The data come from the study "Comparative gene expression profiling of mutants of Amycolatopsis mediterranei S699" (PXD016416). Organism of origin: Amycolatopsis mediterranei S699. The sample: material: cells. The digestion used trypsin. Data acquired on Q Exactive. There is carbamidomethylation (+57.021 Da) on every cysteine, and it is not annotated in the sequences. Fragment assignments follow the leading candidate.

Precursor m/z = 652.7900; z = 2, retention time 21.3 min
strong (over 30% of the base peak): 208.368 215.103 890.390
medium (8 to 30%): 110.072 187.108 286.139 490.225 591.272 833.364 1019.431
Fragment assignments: 490.225 y4, 591.272 y5 +T, 833.364 y7 +NQ, 890.390 y8 +G, 1019.431 y9 +E, 215.103 b2 +VD, 286.139 b3 +A, 187.108 a2
Proposed peptide: VDAEGNQTGEER, probability 99%
Modifications: none; Formula: C50H81N17O24; Calculated monoisotopic mass: 1303.5640 Da; Precursor mass error: +1.1 ppm; Backbone bonds with an ion: 6 of 11; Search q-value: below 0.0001; Source protein: Probable ADP-ribosylglycohydrolase (RAM_47895, A0A9R0UGX2); Protein positions: 127-138; Protein's organism: Amycolatopsis mediterranei; Residues the ladder does not order: V1-D2, N6-Q7, G9-R12